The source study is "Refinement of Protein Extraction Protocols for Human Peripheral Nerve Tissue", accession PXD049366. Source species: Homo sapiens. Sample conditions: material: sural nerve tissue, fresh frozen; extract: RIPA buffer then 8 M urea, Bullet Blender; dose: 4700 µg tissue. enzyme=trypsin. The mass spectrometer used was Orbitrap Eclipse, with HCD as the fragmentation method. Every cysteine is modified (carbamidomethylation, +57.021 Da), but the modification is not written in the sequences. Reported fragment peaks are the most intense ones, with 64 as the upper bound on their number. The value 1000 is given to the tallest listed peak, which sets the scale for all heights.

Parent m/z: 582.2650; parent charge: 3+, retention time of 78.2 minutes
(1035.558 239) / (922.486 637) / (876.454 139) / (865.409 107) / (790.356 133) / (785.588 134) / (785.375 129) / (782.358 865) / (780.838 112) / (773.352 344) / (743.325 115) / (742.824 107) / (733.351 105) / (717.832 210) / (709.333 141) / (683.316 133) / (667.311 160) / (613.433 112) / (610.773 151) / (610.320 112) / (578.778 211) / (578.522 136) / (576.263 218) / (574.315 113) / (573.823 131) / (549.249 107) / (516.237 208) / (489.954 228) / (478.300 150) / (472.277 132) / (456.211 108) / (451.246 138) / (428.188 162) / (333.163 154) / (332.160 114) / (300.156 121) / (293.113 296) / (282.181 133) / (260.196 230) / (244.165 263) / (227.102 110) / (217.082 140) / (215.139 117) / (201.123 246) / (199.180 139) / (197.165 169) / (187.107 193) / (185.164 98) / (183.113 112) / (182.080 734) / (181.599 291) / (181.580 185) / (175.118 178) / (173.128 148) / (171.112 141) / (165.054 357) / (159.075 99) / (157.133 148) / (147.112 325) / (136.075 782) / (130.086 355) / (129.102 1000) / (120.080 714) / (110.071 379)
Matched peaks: [(182.080, "y1 +Y"), (780.838, "y13++"), (300.156, "b3 +IAD"), (332.160, "b6++ +PEH"), (610.773, "b11++"), (667.311, "b12++ +L"), (717.832, "b13++ +T"), (782.358, "b14++ +E"), (293.113, "y2-H2O"), (773.352, "b14-H2O++"), (157.133, "a2"), (576.263, "precursor-H2O+++"), (110.071, "imm H"), (120.080, "imm F"), (136.075, "imm Y")]
Interpretation: IADPEHDHTGFLTEY, probability 99%
Modifications: none | Elemental formula: C78H109N19O27 | Calculated mass: 1743.7740 Da | Mass error: -0.5 ppm | Explained intensity: 36% | Protein match: Mitogen-activated protein kinase 3 (MAPK3, P27361) | Location: 190-204 | Neutral mass: 1743.773 Da